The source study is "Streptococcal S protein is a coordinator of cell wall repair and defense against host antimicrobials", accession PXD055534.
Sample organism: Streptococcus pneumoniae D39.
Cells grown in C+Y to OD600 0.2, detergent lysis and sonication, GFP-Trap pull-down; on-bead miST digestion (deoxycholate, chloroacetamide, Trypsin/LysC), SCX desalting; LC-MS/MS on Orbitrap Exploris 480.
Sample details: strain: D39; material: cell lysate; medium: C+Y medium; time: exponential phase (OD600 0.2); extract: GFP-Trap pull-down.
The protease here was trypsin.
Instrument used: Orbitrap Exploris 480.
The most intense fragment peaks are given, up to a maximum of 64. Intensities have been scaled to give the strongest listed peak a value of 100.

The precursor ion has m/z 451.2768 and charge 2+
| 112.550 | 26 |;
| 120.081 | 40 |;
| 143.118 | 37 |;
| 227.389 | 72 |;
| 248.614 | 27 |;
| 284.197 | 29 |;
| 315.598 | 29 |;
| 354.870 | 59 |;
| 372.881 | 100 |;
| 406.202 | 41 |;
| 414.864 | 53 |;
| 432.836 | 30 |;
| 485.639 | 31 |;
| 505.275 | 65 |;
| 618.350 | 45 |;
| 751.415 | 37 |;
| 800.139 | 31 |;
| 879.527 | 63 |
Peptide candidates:
1. GLILVGSSR (prob. 0.45)
2. GLLLVGSSR (prob. 0.45)
The sequence fits with Ile and with Leu.
Peak labels, assuming the first:
- 143.118: a2
- 284.197: b3
- 406.202: y4
- 505.275: y5
- 618.350: y6